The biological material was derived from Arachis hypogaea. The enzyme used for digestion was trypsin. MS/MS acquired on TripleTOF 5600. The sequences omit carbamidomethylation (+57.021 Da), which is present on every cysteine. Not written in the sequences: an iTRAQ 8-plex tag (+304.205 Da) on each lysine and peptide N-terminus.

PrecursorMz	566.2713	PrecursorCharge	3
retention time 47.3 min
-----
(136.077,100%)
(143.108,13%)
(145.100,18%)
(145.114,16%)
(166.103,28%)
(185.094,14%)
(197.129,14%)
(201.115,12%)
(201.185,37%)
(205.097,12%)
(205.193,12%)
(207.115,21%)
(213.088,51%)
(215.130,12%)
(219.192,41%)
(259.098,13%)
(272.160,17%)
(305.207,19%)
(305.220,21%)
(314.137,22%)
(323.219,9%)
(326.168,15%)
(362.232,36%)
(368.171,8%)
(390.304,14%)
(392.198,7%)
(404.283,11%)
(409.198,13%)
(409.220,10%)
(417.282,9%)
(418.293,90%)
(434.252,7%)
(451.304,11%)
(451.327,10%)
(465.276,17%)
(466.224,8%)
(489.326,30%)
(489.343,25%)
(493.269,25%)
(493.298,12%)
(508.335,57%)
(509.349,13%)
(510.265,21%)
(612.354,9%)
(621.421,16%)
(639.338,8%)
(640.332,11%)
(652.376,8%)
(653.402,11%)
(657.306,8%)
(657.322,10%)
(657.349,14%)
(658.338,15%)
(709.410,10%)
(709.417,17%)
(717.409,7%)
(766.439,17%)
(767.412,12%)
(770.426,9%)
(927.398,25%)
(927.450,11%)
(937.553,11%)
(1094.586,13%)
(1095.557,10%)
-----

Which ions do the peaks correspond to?
b1 = 362.232; b2 = 493.269; b6 = 927.398; y4 = 510.265; intact tag = 305.207; a2 = 465.276; y5 = 657.349; b3 = 640.332; y3 = 409.220; y6 = 770.426; a3 = 612.354; y5-H2O = 639.338; y3-NH3 = 392.198

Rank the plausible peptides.
GMFGDDIFTSFR (prob. 99%)